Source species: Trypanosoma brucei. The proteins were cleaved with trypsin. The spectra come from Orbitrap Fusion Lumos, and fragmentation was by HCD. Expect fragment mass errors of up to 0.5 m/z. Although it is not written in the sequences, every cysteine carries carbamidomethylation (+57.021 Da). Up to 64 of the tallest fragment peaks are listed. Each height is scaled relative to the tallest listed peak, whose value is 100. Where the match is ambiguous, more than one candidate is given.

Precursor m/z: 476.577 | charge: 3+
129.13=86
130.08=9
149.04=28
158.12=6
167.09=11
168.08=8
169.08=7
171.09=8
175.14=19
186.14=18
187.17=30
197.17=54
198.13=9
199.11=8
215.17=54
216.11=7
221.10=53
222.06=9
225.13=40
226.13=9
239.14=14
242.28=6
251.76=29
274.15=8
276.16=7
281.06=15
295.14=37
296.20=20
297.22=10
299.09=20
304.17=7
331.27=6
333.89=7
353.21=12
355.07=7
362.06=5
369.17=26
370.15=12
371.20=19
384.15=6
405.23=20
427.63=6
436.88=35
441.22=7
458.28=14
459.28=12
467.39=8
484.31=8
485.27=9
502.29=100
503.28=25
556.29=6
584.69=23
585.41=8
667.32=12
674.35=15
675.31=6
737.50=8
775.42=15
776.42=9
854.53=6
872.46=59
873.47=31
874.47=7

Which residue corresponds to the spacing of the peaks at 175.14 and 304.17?
Measured gap 129.03 versus residue mass 129.04: a match to glutamate (E).

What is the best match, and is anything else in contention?
EIQGKPTGDPTER 99%

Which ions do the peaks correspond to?
175.14 y1, 304.17 y2, 405.23 y3, 502.29 y4, 251.76 y4^2, 674.35 y6, 775.42 y7, 872.46 y8, 436.88 y8^2, 371.20 b3, 556.29 b5, 158.12 y1-NH3, 484.31 y4-H2O, 485.27 y4-NH3, 854.53 y8-H2O, 225.13 b2-H2O, 215.17 a2, 353.21 b3-H2O or y10^3, 503.28 y4 iso1, 675.31 y6 iso1, 776.42 y7 iso1, 873.47 y8 iso1

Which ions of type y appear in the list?
y1, y2, y3, y4, y6, y7 and y8.

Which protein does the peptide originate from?
NADH dehydrogenase [ubiquinone] 1 alpha subcomplex assembly factor 3 (Tb11.01.1500, Q383V4), residues 489 to 501.

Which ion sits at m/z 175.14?
Ion y1 is the peak at m/z 175.14: the last residue (R), charge 1+.